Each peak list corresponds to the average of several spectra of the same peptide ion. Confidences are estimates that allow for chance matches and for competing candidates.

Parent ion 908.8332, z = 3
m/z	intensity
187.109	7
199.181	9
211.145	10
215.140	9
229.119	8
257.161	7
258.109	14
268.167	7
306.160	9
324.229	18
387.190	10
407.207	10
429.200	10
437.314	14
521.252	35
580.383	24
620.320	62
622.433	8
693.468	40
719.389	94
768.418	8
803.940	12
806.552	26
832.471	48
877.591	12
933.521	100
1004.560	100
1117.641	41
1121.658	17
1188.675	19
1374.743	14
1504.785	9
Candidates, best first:
1) AGKPLLIIAEDVEGEALATLVVN(+0.98)TMR, 90%
Share of listed intensity explained: 27%; Cleavages seen: 10 of 25; Protein: Chaperonin GroEL (groEL, P0A6F5); Location: 243-268; Order not shown by the fragments: A1-K3, P4-L6, E10-D11, V12-E15, L17-N23, M25-R26
Assignments:
257.161 b3
258.109 int. GEA
306.160 y2
324.229 int. PLL
407.207 y3
429.200 int. IAED
437.314 int. PLLI
580.383 b6
693.468 b7
768.418 b15++
803.940 b16++
806.552 b8
877.591 b9
1121.658 b11

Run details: Sample species: Escherichia coli. The fragmentation method was HCD.